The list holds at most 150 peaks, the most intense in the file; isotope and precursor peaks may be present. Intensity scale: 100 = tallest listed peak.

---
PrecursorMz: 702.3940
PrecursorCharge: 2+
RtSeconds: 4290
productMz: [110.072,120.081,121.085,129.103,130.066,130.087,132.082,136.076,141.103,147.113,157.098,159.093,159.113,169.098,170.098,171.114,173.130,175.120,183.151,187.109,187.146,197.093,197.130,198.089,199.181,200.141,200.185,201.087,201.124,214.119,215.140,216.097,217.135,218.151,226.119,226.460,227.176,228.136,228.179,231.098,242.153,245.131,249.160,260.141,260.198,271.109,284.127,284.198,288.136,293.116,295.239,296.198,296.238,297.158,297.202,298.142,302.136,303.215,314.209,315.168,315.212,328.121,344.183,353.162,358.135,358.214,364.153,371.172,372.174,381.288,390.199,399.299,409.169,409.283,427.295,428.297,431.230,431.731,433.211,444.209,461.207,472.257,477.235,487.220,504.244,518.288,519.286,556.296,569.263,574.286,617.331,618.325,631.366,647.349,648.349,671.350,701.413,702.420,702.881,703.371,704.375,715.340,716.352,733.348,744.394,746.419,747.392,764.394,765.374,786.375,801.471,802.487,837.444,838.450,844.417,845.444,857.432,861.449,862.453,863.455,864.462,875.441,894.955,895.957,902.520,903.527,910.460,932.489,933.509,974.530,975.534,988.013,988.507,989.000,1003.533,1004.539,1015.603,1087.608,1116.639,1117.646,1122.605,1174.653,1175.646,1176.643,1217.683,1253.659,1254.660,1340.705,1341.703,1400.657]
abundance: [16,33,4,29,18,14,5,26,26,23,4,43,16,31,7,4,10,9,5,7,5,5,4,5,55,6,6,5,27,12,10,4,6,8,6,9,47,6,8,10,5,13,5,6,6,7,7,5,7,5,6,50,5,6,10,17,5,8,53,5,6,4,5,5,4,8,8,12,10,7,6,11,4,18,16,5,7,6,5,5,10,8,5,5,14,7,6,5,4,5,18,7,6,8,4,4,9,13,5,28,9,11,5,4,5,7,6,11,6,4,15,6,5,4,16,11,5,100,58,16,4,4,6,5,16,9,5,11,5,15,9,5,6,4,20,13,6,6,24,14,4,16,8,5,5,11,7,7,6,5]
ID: WTTLTGLIEELK [highly likely, 90%]
Chemical formula: C65H106N14O20 | Calculated mass: 1402.7708 Da | Error: +1.9 ppm | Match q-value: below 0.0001 | Neutral mass: 1402.773 Da | Order not shown by the fragments: G6-L7
Peak assignments: y(1)+ 147.113 | y(2)+ 260.198 | y(4)+ 518.288 | y(5)+ 631.366 | y(7)+ 801.471 | y(8)+ 902.520 | y(9)+ 1015.603 | y(10)+ 1116.639 | y(11)+ 1217.683 | b(2)+ 288.136 | y(1)-H2O+ 129.103 | y(1)-NH3+ 130.087 | b(3)-H2O+ 371.172 | a(2)+ 260.141 | imm(W) 159.093 | y(8)+ isotope 903.527 | y(10)+ isotope 1117.646
Another precursor seems to contribute: VNTEILGVSVDSVFSHLAWVQTDRK [z=4] - b(2)+ 214.119 | y(2)+ 303.215 | b(3)+ 315.168 | b(4)+ 444.209 | y(4)+ 519.286 | y(5)+ 647.349 | y(6)+ 746.419 | y(7)+ 932.489 | y(8)+ 1003.533 | y(11)+ 1340.705

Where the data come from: Cleaved with trypsin. Fragmentation was carried out by HCD.